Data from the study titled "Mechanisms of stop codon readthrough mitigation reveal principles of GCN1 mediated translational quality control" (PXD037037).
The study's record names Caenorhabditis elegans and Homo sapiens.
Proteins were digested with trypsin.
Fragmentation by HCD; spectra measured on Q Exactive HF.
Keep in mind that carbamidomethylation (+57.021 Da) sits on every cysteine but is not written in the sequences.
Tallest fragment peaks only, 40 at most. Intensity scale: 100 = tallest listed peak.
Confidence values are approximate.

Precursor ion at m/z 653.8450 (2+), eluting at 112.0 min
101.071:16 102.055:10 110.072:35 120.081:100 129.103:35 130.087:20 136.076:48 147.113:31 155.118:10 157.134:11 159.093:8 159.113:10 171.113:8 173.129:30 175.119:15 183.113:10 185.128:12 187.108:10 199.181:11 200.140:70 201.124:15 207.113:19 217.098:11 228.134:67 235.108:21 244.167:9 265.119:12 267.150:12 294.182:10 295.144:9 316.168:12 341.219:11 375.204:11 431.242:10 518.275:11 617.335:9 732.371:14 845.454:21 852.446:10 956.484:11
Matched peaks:
  101.07 imm(Q)
  110.07 imm(H)
  120.08 imm(F)
  129.10 y1-18
  130.09 y1-17
  147.11 y1
  159.11 internal-SV-28
  187.11 internal-SV
  200.14 internal-VQ-28
  207.11 a2
  217.10 b2-18
  228.13 internal-VQ
  235.11 b2
  294.18 y2
  316.17 b3-18
  341.22 internal-VQL
  431.24 y3
  518.28 y4
  617.34 y5
  732.37 y6
  845.45 y7
  956.48 y8-17
Assignment: FSVQLDVSHFK (confidence 99%)
PTMs: none; Monoisotopic mass: 1305.6717 Da; Error: +2.8 ppm; Share of listed intensity explained: 69%; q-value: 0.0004; Order taken from the database: F1-S2, V3-Q4